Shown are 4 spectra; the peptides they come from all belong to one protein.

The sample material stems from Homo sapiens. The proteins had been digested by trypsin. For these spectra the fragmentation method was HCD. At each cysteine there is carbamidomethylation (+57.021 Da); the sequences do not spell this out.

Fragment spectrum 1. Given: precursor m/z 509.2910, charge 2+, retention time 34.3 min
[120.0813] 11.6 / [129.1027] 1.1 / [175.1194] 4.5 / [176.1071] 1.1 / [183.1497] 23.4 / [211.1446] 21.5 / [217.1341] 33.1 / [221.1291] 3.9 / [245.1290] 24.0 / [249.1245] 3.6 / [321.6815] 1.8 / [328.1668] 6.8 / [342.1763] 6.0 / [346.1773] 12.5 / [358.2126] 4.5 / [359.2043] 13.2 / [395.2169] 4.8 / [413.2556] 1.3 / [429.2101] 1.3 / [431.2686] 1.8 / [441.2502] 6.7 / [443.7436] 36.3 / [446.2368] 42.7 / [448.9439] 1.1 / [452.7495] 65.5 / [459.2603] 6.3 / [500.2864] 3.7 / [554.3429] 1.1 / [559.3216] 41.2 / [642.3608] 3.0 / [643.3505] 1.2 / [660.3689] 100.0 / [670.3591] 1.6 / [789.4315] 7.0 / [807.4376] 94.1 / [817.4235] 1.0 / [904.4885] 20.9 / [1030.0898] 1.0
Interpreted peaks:
175.1194,y1 +R
359.2043,y3 +PS
446.2368,y4 +S
559.3216,y5 +I
660.3689,y6 +T
807.4376,y7 +F
904.4885,y8 +P
452.7495,y8^2+
211.1446,b2 +LP
358.2126,b3 +F
459.2603,b4 +T
342.1763,y3-NH3
429.2101,y4-NH3
642.3608,y6-H2O
321.6815,y6-H2O^2+
789.4315,y7-H2O
395.2169,y7-H2O^2+
443.7436,y8-H2O^2+
441.2502,b4-H2O
183.1497,a2
431.2686,a4
500.2864,precursor-H2O^2+
217.1341,int. PF-CO
221.1291,int. FT-CO
245.1290,int. PF
249.1245,int. FT
328.1668,int. PFT-H2O
346.1773,int. PFT
643.3505,int. PFTISP
120.0813,imm(F)
Peptide call: LPFTISPSR (very strong, 99%)

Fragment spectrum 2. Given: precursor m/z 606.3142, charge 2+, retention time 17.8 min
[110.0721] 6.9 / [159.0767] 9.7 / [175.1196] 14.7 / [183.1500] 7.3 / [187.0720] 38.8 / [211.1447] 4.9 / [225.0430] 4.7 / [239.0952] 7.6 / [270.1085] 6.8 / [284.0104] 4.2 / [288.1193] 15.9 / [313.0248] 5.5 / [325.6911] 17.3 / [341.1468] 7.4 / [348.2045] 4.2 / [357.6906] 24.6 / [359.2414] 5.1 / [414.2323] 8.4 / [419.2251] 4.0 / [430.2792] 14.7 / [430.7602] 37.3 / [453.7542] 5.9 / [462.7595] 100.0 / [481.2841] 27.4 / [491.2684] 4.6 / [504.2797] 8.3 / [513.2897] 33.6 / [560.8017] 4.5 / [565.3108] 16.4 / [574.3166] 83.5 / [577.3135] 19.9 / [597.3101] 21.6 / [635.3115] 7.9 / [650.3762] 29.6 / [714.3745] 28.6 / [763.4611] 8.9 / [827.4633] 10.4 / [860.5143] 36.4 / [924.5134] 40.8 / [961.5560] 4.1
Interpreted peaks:
175.1196,y1 +R
359.2414,y3 +AI
430.2792,y4 +A
577.3135,y5 +M[Oxidation]
714.3745,y6 +H
357.6906,y6^2+
827.4633,y7 +L
414.2323,y7^2+
924.5134,y8 +P
462.7595,y8^2+
187.0720,b2 +GE
288.1193,b3 +T
635.3115,b6 +PLH
650.3762,y6-CH4SO
325.6911,y6-CH4SO^2+
763.4611,y7-CH4SO
860.5143,y8-CH4SO
430.7602,y8-CH4SO^2+
961.5560,y9-CH4SO
504.2797,y9-H2O^2+
270.1085,b3-H2O
159.0767,a2
574.3166,precursor-CH4SO^2+
597.3101,precursor-H2O^2+
183.1500,int. PL-CO
211.1447,int. PL
348.2045,int. PLH
110.0721,imm(H)
Peptide call: GETPLHM[Oxidation]AAIR (very strong, 99%)

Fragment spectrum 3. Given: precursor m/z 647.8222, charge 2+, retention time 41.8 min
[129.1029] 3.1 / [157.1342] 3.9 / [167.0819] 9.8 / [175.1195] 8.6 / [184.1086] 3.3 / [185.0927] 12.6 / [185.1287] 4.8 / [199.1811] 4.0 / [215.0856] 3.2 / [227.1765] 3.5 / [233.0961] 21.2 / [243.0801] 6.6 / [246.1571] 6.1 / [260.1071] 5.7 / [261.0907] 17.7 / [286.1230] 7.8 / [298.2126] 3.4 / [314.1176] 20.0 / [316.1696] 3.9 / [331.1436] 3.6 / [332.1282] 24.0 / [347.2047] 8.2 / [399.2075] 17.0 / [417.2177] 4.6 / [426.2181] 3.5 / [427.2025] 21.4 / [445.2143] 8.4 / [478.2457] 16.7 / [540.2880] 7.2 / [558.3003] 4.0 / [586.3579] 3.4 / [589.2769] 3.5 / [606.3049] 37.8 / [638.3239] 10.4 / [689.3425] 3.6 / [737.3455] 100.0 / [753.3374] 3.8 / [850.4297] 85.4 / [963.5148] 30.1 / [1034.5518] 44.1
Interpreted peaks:
175.1195,y1 +R
246.1571,y2 +A
347.2047,y3 +T
478.2457,y4 +M
606.3049,y5 +Q
737.3455,y6 +M
850.4297,y7 +L
963.5148,y8 +L
1034.5518,y9 +A
261.0907,b2 +Q[Deamidated]M
332.1282,b3 +A
445.2143,b4 +L
558.3003,b5 +L
689.3425,b6 +M
589.2769,y5-NH3
243.0801,b2-H2O
314.1176,b3-H2O
427.2025,b4-H2O
540.2880,b5-H2O
233.0961,a2
417.2177,a4
157.1342,int. AL-CO
185.1287,int. AL
199.1811,int. LL-CO
227.1765,int. LL
260.1071,int. MQ
298.2126,int. ALL
316.1696,int. MAL
Peptide call: Q[Deamidated]MALLMQMTAR (very strong, 99%)

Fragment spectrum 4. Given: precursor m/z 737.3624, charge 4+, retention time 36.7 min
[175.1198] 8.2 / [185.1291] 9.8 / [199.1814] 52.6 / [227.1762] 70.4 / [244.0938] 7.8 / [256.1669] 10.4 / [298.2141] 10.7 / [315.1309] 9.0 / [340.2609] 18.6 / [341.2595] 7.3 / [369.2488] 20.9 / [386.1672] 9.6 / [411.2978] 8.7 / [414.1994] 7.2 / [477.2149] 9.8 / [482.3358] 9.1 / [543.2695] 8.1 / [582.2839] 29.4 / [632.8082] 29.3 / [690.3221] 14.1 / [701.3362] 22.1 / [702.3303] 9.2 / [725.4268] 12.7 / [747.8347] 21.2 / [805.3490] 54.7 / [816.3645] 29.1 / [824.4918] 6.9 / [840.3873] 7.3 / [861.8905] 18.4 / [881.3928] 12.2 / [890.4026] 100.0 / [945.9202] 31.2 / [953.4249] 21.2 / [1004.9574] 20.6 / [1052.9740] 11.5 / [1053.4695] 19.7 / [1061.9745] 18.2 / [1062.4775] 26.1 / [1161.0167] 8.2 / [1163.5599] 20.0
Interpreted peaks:
175.1198,y1 +R
543.2695,y5
701.3362,y7 +SA
816.3645,y8 +D
953.4249,y9 +H
477.2149,y9^2+
1163.5599,y11 +PL
582.2839,y11^2+
632.8082,y12^2+ +T
690.3221,y13^2+ +D
747.8347,y14^2+ +D
805.3490,y15^2+ +D
861.8905,y16^2+ +L
890.4026,y17^2+ +G
1004.9574,y19^2+ +TQ
1061.9745,y20^2+ +N
227.1762,b2 +IL
340.2609,b3 +I
411.2978,b4 +A
482.3358,b5 +A
725.4268,b8 +GAD
824.4918,b9 +V
881.3928,y17-H2O^2+
945.9202,y18-NH3^2+
1052.9740,y20-H2O^2+
1053.4695,y20-NH3^2+
199.1814,a2
185.1291,int. IA
244.0938,int. GAD
256.1669,int. IAA
298.2141,int. LIA
315.1309,int. AGAD
369.2488,int. LIAA
414.1994,int. QGLD
1062.4775,y20^2+ isotope
Peptide call: ILIAAGADVNTQGLDDDTPLHDSASSGHR (very strong, 99%)

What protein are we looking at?
Ankyrin repeat domain-containing protein 12 (ANKRD12, Q6UB98).